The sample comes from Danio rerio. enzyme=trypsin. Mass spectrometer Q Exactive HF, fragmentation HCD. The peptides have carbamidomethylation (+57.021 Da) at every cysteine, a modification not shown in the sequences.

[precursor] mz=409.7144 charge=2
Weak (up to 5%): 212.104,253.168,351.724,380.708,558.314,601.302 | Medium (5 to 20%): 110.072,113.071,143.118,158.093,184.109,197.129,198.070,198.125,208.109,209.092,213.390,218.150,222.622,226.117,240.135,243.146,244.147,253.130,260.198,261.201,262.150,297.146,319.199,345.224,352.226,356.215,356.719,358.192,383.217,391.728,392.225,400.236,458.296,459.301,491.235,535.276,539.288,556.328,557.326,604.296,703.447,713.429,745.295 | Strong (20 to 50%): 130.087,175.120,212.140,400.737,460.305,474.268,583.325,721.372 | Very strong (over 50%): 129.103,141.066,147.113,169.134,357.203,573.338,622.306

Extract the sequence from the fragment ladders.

In neutral form, the 2+ precursor at m/z 409.7144 has a mass of 817.414 Da.

y series, C-terminal residue first, counted from water plus a proton (19.018):
y1 147.113: +128.095 = K
y2 218.150: +71.037 = A
y3 319.199: +101.049 = T
y5 535.276: +216.077 = a gap, perhaps D + T, or E + S
y6 622.306: +87.030 = S
y7 721.372: +99.066 = V
Gap between the last y ion and the whole peptide (MH+): 97.05 = P

What the steps support is PVS(216.077 Da)TAK; they leave the rest open.

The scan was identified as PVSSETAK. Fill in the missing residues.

216.077 Da is SE, whose residues add up to 216.075.
Calculated mass 817.418 Da; observed 817.414 Da.

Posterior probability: 0.90
Explained peaks: 129.103 is y1-H2O; 130.087 is y1-NH3; 147.113 is y1; 169.134 is a2; 197.129 is b2; 218.150 is y2; 319.199 is y3; 535.276 is y5; 604.296 is y6-H2O; 622.306 is y6; 721.372 is y7